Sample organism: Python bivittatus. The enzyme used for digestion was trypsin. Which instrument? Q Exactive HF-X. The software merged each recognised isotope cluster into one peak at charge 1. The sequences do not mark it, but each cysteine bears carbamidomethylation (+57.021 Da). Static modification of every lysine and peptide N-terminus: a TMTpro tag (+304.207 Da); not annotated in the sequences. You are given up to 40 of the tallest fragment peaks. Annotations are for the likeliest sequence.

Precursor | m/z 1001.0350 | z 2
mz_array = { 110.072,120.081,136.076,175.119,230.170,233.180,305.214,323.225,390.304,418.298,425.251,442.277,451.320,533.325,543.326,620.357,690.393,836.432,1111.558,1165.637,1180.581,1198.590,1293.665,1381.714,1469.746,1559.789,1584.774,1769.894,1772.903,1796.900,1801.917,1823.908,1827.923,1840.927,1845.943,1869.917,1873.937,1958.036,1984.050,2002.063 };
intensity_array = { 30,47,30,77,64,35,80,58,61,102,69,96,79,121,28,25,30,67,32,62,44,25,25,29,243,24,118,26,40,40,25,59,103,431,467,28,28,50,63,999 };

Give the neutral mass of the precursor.
2000.055 Da, i.e. (m/z − 1.00728) × 2.

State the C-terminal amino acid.
R (arginine).

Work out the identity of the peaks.
175.119 (y1 +R), 442.277 (y4 +PGL), 543.326 (y5 +T), 690.393 (y6 +F), 1165.637 (y10), 1381.714 (y12 +SE), 418.298 (b1 +I), 533.325 (b2 +D), 620.357 (b3 +S), 836.432 (b5 +SE), 1111.558 (b7 +FQ), 1198.590 (b8 +S), 1559.789 (b11 +LFT), 425.251 (y4-NH3), 1180.581 (b8-H2O), 1293.665 (b9-H2O), 390.304 (a1), 120.081 (imm. F), 305.214 (intact tag)

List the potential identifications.
IDSSEFQSLFTPGLR, probability 99%

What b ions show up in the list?
b1, b2, b3, b5, b7, b8 and b11.

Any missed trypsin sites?
There are none.